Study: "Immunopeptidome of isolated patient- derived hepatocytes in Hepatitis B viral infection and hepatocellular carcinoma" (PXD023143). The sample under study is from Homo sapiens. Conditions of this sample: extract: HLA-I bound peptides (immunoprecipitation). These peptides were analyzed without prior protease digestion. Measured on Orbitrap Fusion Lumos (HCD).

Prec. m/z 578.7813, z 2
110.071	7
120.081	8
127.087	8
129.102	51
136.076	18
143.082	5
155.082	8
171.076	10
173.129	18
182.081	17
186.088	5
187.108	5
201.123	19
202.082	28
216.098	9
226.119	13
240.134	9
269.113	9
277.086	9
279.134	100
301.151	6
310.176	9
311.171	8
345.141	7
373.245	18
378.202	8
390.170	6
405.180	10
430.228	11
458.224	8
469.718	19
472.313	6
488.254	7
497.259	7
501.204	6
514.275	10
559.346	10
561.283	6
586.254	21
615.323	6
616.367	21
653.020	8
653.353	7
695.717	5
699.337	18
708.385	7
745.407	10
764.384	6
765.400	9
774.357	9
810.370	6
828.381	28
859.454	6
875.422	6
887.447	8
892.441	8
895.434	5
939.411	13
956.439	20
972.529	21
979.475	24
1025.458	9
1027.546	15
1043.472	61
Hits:
1) ISQEIM[+15.9949]EKY | 65%
2) LSQELM[+15.9949]EKY | 35%
Mass alone cannot separate the I and L versions.
Precursor neutral mass: 1155.548 Da
Labelled peaks (best match):
* 136.076 = imm(Y)
* 173.129 = a2
* 182.081 = y1
* 201.123 = b2
* 310.176 = y2
* 311.171 = b3-H2O
* 345.141 = internal SQE
* 390.170 = internal EIM[+15.9949]
* 405.180 = internal M[+15.9949]EK
* 430.228 = a4
* 458.224 = b4
* 469.718 = y7-H2O++
* 586.254 = y4
* 699.337 = y5
* 764.384 = y6-CH4SO
* 810.370 = y6-H2O
* 828.381 = y6
* 892.441 = y7-CH4SO
* 939.411 = y7-NH3
* 956.439 = y7
* 979.475 = y8-CH4SO
* 1025.458 = y8-H2O
* 1043.472 = y8